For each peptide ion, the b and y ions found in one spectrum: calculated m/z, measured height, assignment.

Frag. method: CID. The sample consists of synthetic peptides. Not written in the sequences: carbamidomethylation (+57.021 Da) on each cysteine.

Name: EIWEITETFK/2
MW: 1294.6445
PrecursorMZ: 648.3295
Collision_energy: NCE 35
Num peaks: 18
243.134 7 b2
294.181 5 y2
395.229 11 y3
429.213 8 b3
434.227 1 y7++
524.271 30 y4
527.266 46 y8++
558.256 9 b4
625.319 100 y5
671.340 8 b5
738.403 46 y6
772.388 7 b6
867.446 33 y7
901.430 1 b7
1002.478 2 b8
1053.525 46 y8
1149.546 1 b9
1166.609 1 y9

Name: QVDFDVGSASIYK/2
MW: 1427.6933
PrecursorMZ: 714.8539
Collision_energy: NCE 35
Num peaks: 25
228.134 3 b2
310.176 10 y2
343.161 14 b3
363.195 1 y7++
423.260 5 y3
470.243 2 y9++
490.230 3 b4
510.292 15 y4
543.777 2 y10++
581.329 12 y5
605.257 17 b5
668.361 21 y6
704.325 15 b6
725.383 100 y7
761.346 5 b7
824.451 28 y8
848.378 2 b8
919.416 5 b9
939.478 40 y9
1006.448 2 b10
1086.547 16 y10
1119.532 1 b11
1201.573 43 y11
1282.595 5 b12
1300.642 4 y12

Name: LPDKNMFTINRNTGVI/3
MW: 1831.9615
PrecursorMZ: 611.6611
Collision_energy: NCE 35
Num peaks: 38
211.144 1 b2
231.170 1 y2
288.192 1 y3
326.171 1 b3
330.195 1 y6++
350.178 1 b6++
387.217 1 y7++
389.239 1 y4
423.713 1 b7++
443.759 1 y8++
454.266 1 b4
474.236 1 b8++
494.283 1 y9++
503.282 1 y5
530.778 3 b9++
568.309 17 b5
587.800 1 b10++
633.337 1 y11++
659.383 1 y6
665.850 1 b11++
690.359 1 y12++
699.349 1 b6
722.872 3 b12++
754.406 1 y13++
773.396 10 b13++
773.426 10 y7
801.906 21 b14++
811.920 1 y14++
846.418 1 b7
851.441 100 b15++
860.446 2 y15++
886.510 1 y8
947.466 1 b8
987.558 1 y9
1060.550 1 b9
1134.627 1 y10
1174.593 1 b10
1330.694 1 b11

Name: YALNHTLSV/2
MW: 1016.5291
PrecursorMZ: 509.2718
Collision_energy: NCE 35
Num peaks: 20
205.118 51 y2
235.108 22 b2
300.150 1 b5++
318.202 2 y3
348.192 4 b3
350.674 1 b6++
392.222 7 y7++
407.216 4 b7++
419.250 5 y4
427.740 8 y8++
450.732 35 b8++
462.235 2 b4
556.309 5 y5
599.294 7 b5
670.352 15 y6
700.341 9 b6
783.436 52 y7
813.425 100 b7
854.473 6 y8
900.457 30 b8

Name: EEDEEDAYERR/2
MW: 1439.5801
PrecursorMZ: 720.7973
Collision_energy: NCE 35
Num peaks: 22
259.092 2 b2
331.220 22 y2
347.685 49 y5++
374.119 7 b3
405.199 15 y6++
469.720 20 y7++
503.162 2 b4
534.241 100 y8++
591.755 51 y9++
623.326 2 y4
632.205 2 b5
656.276 22 y10++
694.363 53 y5
747.232 9 b6
809.390 5 y6
818.269 1 b7
938.433 1 y7
981.332 2 b8
1067.475 1 y8
1110.375 5 b9
1182.502 1 y9
1266.476 8 b10

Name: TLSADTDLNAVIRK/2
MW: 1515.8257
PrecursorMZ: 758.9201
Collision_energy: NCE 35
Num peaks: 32
215.139 1 b2
302.171 3 b3
303.214 6 y2
373.208 3 b4
407.269 1 y7++
416.298 10 y3
464.782 1 y8++
488.235 11 b5
515.306 17 y9++
515.366 17 y4
572.820 7 y10++
586.404 11 y5
589.283 4 b6
608.338 16 y11++
651.854 100 y12++
685.867 8 b13++
700.446 21 y6
704.310 12 b7
708.396 5 y13++
813.531 44 y7
817.394 2 b8
928.557 20 y8
931.437 3 b9
1002.474 5 b10
1029.605 40 y9
1101.542 3 b11
1144.632 19 y10
1214.626 2 b12
1215.669 8 y11
1302.701 25 y12
1370.727 6 b13
1415.785 1 y13

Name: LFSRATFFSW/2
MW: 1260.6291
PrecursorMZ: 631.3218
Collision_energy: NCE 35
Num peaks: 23
205.097 24 y1
261.160 11 b2
288.169 2 b5++
292.129 56 y2
348.192 4 b3
412.227 2 b7++
439.198 37 y3
485.761 9 b8++
501.246 8 y8++
504.293 13 b4
529.277 23 b9++
574.780 24 y9++
575.330 62 b5
586.266 37 y4
676.378 45 b6
687.314 9 y5
758.351 10 y6
823.446 78 b7
914.452 5 y7
970.515 100 b8
1001.484 49 y8
1057.547 75 b9
1148.552 4 y9

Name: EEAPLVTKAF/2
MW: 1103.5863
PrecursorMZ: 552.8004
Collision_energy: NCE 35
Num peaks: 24
166.086 7 y1
237.123 7 y2
259.092 6 b2
283.171 1 y5++
330.130 9 b3
339.713 1 y6++
365.218 18 y3
388.239 53 y7++
423.758 13 y8++
427.182 1 b4
434.742 1 b8++
466.266 100 y4
470.261 10 b9++
488.279 1 y9++
540.266 3 b5
565.334 29 y5
639.335 9 b6
678.419 5 y6
740.383 4 b7
775.471 44 y7
846.508 11 y8
868.477 4 b8
939.515 7 b9
975.551 1 y9

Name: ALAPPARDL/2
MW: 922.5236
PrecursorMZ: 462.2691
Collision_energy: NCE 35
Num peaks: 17
185.128 29 b2
237.637 1 y4++
339.208 1 b7++
353.218 3 b4
370.208 100 y7++
396.722 2 b8++
403.230 1 y3
426.751 1 y8++
450.271 1 b5
474.267 1 y4
521.308 1 b6
571.320 31 y5
668.373 91 y6
677.409 1 b7
739.410 34 y7
792.436 1 b8
852.494 1 y8